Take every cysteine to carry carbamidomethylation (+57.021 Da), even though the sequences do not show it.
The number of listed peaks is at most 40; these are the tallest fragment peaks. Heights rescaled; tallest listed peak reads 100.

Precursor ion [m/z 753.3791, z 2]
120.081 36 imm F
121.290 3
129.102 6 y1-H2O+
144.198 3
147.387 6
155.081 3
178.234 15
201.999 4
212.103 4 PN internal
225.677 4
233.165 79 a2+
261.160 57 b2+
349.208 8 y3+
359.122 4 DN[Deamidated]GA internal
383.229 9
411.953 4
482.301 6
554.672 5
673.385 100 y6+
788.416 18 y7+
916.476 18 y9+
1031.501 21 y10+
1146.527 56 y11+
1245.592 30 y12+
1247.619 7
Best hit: FLVDN[Deamidated]GADPNLTTK (prob. 0.99)
Mods: deamidation on N5
Molecular formula: C66H104N16O24
Monoisotopic mass: 1504.7409 Da
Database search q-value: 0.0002
Precursor neutral mass: 1504.744 Da
Stretches of unproven order: F1-L2, G6-A7, P9-L11, T12-K14

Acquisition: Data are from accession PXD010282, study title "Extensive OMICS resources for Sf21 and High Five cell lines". Organisms in this study: Spodoptera frugiperda and Trichoplusia ni. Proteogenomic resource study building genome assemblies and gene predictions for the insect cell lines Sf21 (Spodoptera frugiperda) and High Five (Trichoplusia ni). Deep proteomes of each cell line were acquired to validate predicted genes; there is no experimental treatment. The sample: strain: High Five; material: cells; extract: tryptic peptides, high pH reversed-phase prefractionated; method: MaxQuant Andromeda peak list, HCD FTMS. Proteins were subjected to digestion with trypsin. Peaks come from MaxQuant's processed lists, in which most multiply charged fragments are given as 1+.